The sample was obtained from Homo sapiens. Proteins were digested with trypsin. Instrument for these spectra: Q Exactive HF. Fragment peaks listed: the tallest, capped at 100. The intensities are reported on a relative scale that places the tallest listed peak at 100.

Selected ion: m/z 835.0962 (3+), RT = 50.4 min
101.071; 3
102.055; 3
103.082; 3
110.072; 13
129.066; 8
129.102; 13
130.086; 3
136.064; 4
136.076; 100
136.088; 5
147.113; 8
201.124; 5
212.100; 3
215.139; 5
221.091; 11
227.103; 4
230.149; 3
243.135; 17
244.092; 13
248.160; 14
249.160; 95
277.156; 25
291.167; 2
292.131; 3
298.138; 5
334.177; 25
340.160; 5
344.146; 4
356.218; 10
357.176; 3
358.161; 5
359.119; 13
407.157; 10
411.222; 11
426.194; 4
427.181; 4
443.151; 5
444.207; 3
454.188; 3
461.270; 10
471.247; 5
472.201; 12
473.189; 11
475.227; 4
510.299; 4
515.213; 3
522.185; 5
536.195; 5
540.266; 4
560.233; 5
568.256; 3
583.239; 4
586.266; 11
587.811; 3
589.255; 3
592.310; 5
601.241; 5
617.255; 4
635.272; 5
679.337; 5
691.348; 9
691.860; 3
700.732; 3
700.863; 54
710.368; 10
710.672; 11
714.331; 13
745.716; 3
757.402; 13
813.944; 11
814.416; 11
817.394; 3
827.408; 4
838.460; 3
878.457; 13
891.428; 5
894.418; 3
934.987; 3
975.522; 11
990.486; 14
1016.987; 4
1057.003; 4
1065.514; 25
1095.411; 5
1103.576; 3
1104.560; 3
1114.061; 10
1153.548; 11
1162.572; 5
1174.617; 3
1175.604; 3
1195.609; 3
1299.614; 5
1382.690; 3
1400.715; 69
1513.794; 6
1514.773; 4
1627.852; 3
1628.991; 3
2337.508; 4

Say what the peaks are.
{"147.113": "y1", "248.160": "y2", "411.222": "y3", "510.299": "y4", "710.368": "y6", "838.460": "y7", "975.522": "y8", "1174.617": "y10", "587.811": "y10++", "700.863": "y12++", "1513.794": "y13", "757.402": "y13++", "813.944": "y14++", "878.457": "y15++", "1114.061": "y20++", "1195.609": "y21++", "277.156": "b2", "334.177": "b3", "635.272": "b6", "990.486": "b9", "1103.576": "b10", "1400.715": "b13", "129.102": "y1-H2O", "130.086": "y1-NH3", "230.149": "y2-H2O", "691.860": "y12-H2O++", "617.255": "b6-H2O", "1382.690": "b13-H2O", "249.160": "a2", "129.066": "internal GA", "215.139": "internal IE-CO", "221.091": "internal YG", "227.103": "internal PE", "243.135": "internal IE", "244.092": "internal GAD", "292.131": "internal YGA", "298.138": "internal PEA", "344.146": "internal DDI", "356.218": "internal IEL", "358.161": "internal DIE", "359.119": "internal GADD", "407.157": "internal YGAD", "426.194": "internal PEAQ", "471.247": "internal DIEL", "473.189": "internal DDIE", "691.348": "internal PEAQHK", "101.071": "imm Q", "102.055": "imm E", "110.072": "imm H", "136.076": "imm Y"}

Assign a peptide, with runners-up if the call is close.
- IYGADDIELLPEAQHKAEVYTK (very high, 99%)
Looks chimeric with: SGNSDVYENEIPGGQYTNLHFQAHSMGLGSK [z=4] - y3 291.167, y5 461.270, b6 560.233, y6 592.310, y11 1162.572